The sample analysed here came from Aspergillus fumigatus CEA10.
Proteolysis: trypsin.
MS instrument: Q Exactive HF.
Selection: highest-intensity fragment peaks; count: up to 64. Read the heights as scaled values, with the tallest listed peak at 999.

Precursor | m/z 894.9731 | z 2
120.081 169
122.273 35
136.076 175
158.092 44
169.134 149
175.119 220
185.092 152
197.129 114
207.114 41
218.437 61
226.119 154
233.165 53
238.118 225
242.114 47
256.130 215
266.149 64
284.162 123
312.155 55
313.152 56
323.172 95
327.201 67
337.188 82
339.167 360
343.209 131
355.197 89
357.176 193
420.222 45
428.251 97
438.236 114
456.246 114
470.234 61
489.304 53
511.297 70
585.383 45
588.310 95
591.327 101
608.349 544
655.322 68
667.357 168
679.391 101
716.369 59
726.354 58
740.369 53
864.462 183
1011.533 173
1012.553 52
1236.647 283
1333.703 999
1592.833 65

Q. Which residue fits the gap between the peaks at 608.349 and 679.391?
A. Subtraction gives 71.042, which matches the residue mass of alanine (A) (71.037).

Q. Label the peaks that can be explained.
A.
175.119: y1
343.209: y3
511.297: y5
608.349: y6
679.391: y7
864.462: y9
1011.533: y10
1236.647: y12
1333.703: y13
667.357: y13 2+
1592.833: y16
197.129: b2
284.162: b3
355.197: b4
456.246: b5
158.092: y1-NH3
591.327: y6-NH3
266.149: b3-H2O
337.188: b4-H2O
438.236: b5-H2O
169.134: a2
327.201: a4
428.251: a5
185.092: PS internal
226.119: PQ internal
238.118: PSA-H2O internal
256.130: PSA internal
323.172: PPQ internal
357.176: PSAT internal
655.322: PPQFGQ internal
120.081: imm. F

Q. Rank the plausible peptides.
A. {"VPSATPPQFGQAPPAPAR": "99%"}

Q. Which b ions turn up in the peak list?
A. b2, b3, b4 and b5.

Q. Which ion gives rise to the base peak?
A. The signal at m/z 1333.703 is annotated y13: the last 13 residues (PPQFGQAPPAPAR), charge 1+.

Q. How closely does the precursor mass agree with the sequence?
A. Referenced to the computed m/z of 894.9732, the error is -0.1 ppm.